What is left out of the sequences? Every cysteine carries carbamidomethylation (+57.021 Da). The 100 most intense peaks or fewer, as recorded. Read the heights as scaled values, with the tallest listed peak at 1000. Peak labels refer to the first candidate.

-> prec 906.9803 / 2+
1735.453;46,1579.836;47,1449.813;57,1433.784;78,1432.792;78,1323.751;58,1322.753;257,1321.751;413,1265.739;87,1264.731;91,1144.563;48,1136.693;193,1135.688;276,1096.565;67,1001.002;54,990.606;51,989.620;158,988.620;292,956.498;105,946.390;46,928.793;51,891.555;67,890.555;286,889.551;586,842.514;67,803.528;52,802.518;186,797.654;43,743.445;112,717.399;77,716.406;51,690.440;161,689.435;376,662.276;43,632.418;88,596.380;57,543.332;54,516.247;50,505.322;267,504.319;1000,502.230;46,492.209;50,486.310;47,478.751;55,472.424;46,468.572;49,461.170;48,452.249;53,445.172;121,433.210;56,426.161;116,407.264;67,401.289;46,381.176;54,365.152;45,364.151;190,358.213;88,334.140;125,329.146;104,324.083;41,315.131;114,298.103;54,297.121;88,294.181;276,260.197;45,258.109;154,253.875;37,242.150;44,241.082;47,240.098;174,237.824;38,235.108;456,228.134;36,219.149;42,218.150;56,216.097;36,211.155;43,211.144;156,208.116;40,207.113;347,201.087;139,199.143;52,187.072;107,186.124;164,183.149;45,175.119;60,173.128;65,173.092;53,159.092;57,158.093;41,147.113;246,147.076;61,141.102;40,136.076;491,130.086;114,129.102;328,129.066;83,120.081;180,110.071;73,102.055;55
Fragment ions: imm E = 102.055, imm F = 120.081, y1-H2O = 129.102, y1-NH3 = 130.086, imm Y = 136.076, y1 = 147.113, internal AE-CO = 173.092, internal PL-CO = 183.149, internal GK = 186.124, internal GE = 187.072, internal AE = 201.087, a2 = 207.113, a2 M+1 = 208.116, internal PL = 211.144, b2 = 235.108, internal EQ-H2O = 240.098, internal EQ = 258.109, y2 = 294.181, internal EQG-H2O = 297.121, internal EQG = 315.131, internal AEQ = 329.146, internal GEF = 334.140, internal PLF = 358.213, b3 = 364.151, b3 M+1 = 365.152, y3 = 407.264, internal GEFV = 433.210, y4-H2O = 486.310, b4 = 492.209, y4 = 504.319, y4 M+1 = 505.322, y5 = 632.418, y6 = 689.435, y6 M+1 = 690.440, y13-H2O^2 = 716.406, y7 = 802.518, y7 M+1 = 803.528, y8 = 889.551, y8 M+1 = 890.555, y8 M+2 = 891.555, y9 = 988.620, y9 M+1 = 989.620, y10 = 1135.688, y10 M+1 = 1136.693, y11 = 1264.731, y11 M+1 = 1265.739, y12 = 1321.751, y12 M+1 = 1322.753, y12 M+2 = 1323.751, y13-NH3 = 1432.792, y13-NH3 M+1 = 1433.784, y13 = 1449.813
Ranked matches:
1. YAEQGEFVSIGKPLFK (99%)
PTMs: none
Chemical formula: C86H129N19O24
Monoisotopic mass: 1811.9458 Da
Share of listed intensity explained: 78%
Backbone bonds with an ion: 14 of 15
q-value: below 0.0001
Observed mass: 1811.946 Da

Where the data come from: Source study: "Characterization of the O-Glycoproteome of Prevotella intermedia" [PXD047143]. Species sampled: Prevotella intermedia ATCC 25611 = DSM 20706. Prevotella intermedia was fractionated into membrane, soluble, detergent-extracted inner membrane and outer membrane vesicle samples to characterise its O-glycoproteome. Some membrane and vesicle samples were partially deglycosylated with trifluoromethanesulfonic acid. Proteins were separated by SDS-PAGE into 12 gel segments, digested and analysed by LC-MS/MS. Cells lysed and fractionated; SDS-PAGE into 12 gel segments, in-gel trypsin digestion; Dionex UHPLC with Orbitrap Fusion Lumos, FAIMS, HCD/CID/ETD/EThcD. Recorded for this sample: strain: ATCC 25611. Protein cleavage by trypsin. Spectra were acquired on Orbitrap Fusion Lumos.